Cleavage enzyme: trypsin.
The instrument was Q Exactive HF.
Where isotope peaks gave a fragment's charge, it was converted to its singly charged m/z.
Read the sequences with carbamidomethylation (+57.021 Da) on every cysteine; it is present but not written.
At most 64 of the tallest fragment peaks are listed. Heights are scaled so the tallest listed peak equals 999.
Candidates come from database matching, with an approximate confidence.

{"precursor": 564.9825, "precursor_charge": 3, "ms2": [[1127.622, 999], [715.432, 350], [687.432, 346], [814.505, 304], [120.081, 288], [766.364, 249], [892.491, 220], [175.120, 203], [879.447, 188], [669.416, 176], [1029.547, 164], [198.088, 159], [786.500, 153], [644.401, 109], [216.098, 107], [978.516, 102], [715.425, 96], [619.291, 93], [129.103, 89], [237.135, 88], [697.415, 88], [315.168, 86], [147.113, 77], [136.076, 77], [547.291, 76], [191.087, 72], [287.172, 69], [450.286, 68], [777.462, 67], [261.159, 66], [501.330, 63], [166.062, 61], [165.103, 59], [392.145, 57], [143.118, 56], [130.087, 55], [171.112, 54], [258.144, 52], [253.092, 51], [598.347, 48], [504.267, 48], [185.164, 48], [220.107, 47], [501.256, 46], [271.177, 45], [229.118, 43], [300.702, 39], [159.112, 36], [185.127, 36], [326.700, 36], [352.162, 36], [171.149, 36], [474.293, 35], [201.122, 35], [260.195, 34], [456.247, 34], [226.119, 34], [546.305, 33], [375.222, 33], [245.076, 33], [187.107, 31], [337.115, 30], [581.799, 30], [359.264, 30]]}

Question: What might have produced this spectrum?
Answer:
#1 RKPFSVVLFDEVEK 0.99

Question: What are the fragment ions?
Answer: immonium F (120.081); y1-H2O (129.103); y1-NH3 (130.087); y1 (147.113); y2-H2O (258.144); y3 (375.222); internal FDE (392.145); y4 (504.267); b5-H2O (598.347); y5 (619.291); a6 (687.432); b6-H2O (697.415); b6 (715.425); y6 (766.364); y7 (879.447); y8 (978.516)

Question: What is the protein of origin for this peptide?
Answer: ATP-dependent Clp protease ATP-binding subunit ClpC1 (clpC4, A0ABY3Z1N9), residues 612 to 625.